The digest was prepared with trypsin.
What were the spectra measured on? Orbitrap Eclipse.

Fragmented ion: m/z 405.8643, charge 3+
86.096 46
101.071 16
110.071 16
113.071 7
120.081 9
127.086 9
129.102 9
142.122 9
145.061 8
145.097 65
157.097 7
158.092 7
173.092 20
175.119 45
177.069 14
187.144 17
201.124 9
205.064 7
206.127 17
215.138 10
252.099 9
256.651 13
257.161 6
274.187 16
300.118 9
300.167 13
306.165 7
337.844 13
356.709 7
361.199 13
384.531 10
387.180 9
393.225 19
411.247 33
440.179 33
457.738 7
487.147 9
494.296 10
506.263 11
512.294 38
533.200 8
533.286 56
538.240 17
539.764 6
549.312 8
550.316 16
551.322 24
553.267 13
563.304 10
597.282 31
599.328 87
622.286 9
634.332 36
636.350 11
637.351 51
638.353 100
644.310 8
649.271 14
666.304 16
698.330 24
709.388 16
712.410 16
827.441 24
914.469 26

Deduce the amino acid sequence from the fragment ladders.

A precursor at m/z 405.8643 with charge 3+ means a neutral mass of 1214.571 Da.

y ladder (C-terminus first), start = water + proton (19.018):
y1 175.119: +156.101 = R
y2 274.187: +99.068 = V
y3 411.247: +137.060 = H
y4 512.294: +101.047 = T
y5 599.328: +87.034 = S
y6 712.410: +113.082 = L/I
y7 827.441: +115.031 = D
y8 914.469: +87.028 = S
Intact peptide (MH+) less the final y ion: 301.11 = a gap that could be D + W

Together the steps give [301.11 Da]SDLSTHVR, with each open stretch written as its mass. L = Leu or Ile.

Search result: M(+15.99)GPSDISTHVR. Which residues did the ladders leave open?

301.11 Da is M(+15.99)GP, whose residues add up to 301.110.
Its calculated mass is 1214.571 Da, and the precursor gives 1214.571.

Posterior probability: 99%
Identified fragments: {"y5": 599.328, "imm L/I": 86.096, "y1": 175.119, "y4": 512.294, "y3": 411.247, "b5-CH4SO": 440.179, "y8": 914.469, "y7": 827.441, "y3 2+": 206.127, "y2": 274.187, "imm H": 110.071, "y6": 712.410, "a2": 177.069, "y4 2+": 256.651, "y5 2+": 300.167, "y9 3+": 337.844, "y9 2+": 506.263, "precursor-CH4SO 3+": 384.531, "int(PSD)": 300.118, "y8 2+": 457.738, "y1-NH3": 158.092, "b2": 205.064, "y6 2+": 356.709, "y2-NH3": 257.161}